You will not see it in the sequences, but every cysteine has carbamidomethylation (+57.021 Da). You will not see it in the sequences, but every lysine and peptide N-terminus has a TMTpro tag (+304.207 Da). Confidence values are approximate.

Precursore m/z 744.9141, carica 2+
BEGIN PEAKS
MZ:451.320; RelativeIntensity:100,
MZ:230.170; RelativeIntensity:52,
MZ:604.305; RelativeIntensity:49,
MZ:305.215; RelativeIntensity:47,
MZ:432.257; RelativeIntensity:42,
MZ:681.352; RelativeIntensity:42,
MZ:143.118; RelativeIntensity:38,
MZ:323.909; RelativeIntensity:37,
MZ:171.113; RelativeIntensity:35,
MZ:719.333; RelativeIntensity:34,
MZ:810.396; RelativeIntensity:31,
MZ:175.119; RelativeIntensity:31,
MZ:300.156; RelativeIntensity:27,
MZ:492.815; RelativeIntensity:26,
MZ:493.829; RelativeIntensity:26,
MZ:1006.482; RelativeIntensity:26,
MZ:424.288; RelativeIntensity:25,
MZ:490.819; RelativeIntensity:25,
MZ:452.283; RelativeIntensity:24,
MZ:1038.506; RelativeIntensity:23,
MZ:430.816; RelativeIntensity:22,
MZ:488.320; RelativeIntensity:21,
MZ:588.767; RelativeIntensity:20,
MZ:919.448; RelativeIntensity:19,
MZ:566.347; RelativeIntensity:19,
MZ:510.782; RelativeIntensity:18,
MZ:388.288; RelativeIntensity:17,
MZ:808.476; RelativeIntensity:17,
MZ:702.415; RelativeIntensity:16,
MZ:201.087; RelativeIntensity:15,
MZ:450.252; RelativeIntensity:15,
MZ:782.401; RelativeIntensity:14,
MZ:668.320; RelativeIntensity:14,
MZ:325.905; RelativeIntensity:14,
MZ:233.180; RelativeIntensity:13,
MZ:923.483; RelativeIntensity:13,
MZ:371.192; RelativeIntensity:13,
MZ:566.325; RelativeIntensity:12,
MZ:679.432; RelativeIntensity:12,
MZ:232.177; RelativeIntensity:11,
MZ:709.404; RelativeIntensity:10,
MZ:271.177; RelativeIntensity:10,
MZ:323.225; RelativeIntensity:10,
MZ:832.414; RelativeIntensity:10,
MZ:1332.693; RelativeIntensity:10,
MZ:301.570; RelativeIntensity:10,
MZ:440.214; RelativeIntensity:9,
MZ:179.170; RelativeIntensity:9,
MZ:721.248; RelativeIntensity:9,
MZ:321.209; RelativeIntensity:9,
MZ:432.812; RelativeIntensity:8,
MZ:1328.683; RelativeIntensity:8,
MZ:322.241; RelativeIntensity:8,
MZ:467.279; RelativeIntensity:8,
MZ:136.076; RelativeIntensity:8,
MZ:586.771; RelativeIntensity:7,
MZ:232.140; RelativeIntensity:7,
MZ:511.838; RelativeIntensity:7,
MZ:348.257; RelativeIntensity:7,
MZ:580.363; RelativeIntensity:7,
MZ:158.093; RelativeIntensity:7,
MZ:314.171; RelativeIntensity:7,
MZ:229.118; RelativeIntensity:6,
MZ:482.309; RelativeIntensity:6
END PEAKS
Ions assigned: y(1) = 451.320; cleaved tag = 305.215; b(3) = 681.352; b(4) = 810.396; a(1) = 424.288; b(1) = 452.283; b(6) = 1038.506; y(2) = 566.347; y(4) = 808.476; a(4) = 782.401; b(5) = 923.483; b(2) = 566.325; y(3) = 679.432
Matches: {"FNDEIDK": "secure"}
Modified residues: only the fixed ones
Formula: C54[13C]14H107N11[15N]4O21
Precursor mass error: +1.3 ppm
Share of listed intensity explained: 30%
Cleavages seen: 6 of 6
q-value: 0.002
Observed mass: 1487.814 Da
Order taken from the database: none

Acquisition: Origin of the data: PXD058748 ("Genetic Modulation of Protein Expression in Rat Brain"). The material is from Rattus norvegicus. Conditions of this sample: material: whole brain. Cleavage enzyme: trypsin. These are HCD spectra acquired on Orbitrap Fusion.